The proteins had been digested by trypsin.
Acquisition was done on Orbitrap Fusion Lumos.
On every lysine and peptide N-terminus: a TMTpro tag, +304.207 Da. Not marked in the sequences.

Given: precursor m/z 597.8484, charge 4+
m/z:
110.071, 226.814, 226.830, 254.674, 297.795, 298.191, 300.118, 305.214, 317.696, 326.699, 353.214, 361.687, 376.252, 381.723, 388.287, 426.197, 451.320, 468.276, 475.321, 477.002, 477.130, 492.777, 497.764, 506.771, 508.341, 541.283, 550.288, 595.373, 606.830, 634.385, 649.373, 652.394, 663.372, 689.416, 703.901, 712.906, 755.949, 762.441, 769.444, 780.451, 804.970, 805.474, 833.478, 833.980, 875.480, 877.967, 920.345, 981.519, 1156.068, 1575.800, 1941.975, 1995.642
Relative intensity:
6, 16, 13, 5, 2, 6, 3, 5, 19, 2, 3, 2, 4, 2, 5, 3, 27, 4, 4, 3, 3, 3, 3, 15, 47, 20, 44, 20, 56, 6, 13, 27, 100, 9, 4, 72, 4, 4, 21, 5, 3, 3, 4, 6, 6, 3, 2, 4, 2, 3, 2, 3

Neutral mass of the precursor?
2387.364 Da = 4 × (m/z − 1.00728).

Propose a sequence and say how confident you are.
- AVVN(+0.98)GEHSLLVLAGAGSGK	high

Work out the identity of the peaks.
663.372 -> b10²⁺; 712.906 -> b11²⁺; 606.830 -> b9²⁺; 508.341 -> y2; 550.288 -> b8²⁺; 652.394 -> y4; 451.320 -> y1; 769.444 -> b12²⁺; 541.283 -> b8-H2O²⁺; 595.373 -> y3; 317.696 -> y4-H2O²⁺; 506.771 -> b7²⁺; 689.416 -> b4; 833.980 -> b14²⁺+i; 634.385 -> y4-H2O; 298.191 -> y3²⁺; 875.480 -> b6; 110.071 -> imm(H); 305.214 -> whole tag; 254.674 -> y2²⁺; 780.451 -> y6; 475.321 -> b2; 376.252 -> b1; 833.478 -> b14²⁺; 703.901 -> b11-H2O²⁺; 762.441 -> y6-H2O; 805.474 -> b13²⁺+i; 353.214 -> y5-H2O²⁺; 804.970 -> b13²⁺; 497.764 -> b7-H2O²⁺; 381.723 -> y6-H2O²⁺; 326.699 -> y4²⁺

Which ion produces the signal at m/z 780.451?
Identity of m/z 780.451: y6 - the last 6 residues (GAGSGK), charge 1+.

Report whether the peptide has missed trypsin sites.
Zero missed sites.

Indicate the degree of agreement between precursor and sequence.
Taking 597.8490 as the calculated m/z, the error equals -1.0 ppm.